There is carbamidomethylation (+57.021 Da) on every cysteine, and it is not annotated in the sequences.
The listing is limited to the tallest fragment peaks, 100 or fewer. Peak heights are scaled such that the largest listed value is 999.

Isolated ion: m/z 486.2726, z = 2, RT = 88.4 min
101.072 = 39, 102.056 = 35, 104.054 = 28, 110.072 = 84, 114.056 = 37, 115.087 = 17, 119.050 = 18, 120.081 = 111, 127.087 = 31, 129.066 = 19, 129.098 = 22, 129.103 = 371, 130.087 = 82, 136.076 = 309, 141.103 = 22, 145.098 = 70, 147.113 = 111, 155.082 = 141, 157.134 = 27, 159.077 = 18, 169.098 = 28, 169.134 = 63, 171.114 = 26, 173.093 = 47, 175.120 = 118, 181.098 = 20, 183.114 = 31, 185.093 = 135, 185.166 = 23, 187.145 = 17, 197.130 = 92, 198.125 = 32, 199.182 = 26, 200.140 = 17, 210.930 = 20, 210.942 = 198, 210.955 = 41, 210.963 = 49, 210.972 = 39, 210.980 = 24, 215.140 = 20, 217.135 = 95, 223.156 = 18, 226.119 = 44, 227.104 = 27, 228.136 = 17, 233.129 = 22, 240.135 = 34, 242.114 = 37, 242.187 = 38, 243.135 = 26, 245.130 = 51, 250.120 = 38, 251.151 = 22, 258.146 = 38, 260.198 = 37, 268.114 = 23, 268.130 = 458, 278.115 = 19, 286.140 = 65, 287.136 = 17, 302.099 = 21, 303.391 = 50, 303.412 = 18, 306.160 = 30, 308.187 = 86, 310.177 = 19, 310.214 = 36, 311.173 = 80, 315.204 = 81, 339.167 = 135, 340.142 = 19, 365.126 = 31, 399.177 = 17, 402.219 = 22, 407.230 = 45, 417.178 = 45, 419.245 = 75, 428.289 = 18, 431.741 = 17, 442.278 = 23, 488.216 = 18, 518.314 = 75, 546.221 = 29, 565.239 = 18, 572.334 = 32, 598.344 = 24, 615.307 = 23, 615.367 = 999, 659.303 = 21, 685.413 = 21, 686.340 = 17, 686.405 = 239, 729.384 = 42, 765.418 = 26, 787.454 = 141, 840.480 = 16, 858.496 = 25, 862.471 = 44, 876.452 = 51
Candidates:
  [+42.0106]-AATAPVIMR, 99%
Modified residues: acetylation on the N-terminus; Calculated mass: 970.5270 Da; Error: +3.8 ppm; Matched intensity: 50%; Bond coverage: 8 of 8; Source protein: 3'(2'),5'-bisphosphate nucleotidase 1 (Dmel\CG7789, Q9VAG9); Protein's organism: Drosophila melanogaster; Observed mass: 970.531 Da; Order not shown by the fragments: none
Marked peaks:
- 104.054: imm M
- 114.056: b1
- 141.103: internal AP-CO
- 145.098: internal AT-CO
- 155.082: internal AT-H2O
- 169.098: internal AP
- 169.134: internal PV-CO
- 173.093: internal AT
- 175.120: y1
- 185.093: b2
- 197.130: internal PV
- 258.146: a3
- 268.130: b3-H2O
- 286.140: b3
- 306.160: y2
- 308.187: y5^2
- 310.214: internal PVI
- 339.167: b4-H2O
- 402.219: y3-NH3
- 419.245: y3
- 518.314: y4
- 598.344: y5-NH3
- 615.367: y5
- 686.405: y6
- 787.454: y7
- 840.480: y8-H2O
- 858.496: y8

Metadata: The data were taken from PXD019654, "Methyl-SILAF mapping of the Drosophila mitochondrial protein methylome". Sample: Drosophila melanogaster. Proteolytic enzyme: trypsin. Precursor fragmentation: HCD.